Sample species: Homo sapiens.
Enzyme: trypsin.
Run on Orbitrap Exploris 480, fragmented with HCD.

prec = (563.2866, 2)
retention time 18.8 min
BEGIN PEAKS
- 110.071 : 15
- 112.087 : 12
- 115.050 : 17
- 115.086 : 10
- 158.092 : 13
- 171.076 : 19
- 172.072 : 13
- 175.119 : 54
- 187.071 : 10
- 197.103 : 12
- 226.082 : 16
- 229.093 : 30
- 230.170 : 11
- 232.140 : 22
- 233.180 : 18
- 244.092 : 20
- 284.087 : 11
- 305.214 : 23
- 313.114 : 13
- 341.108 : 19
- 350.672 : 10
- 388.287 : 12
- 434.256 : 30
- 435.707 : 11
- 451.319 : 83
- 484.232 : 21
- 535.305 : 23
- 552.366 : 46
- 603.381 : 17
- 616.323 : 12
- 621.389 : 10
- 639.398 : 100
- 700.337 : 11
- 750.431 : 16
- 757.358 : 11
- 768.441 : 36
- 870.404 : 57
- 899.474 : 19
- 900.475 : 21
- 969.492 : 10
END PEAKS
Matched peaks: {"451.319": "y(1)", "552.366": "y(2)", "639.398": "y(3)", "768.441": "y(4)", "115.050": "b(2)", "229.093": "b(3)", "621.389": "y(3)-H2O", "750.431": "y(4)-H2O", "341.108": "b(4)-NH3", "305.214": "tag ion"}
Interpretation: GGNEESTK[TMTpro] [almost certain]
Modifications: a TMTpro tag on K8
Chemical formula: C39[13C]7H77N11[15N]2O19
Mass error: -4.2 ppm
Share of listed intensity explained: 42%
Cleavages seen: 6 of 7
Organism: Homo sapiens
Order taken from the database: none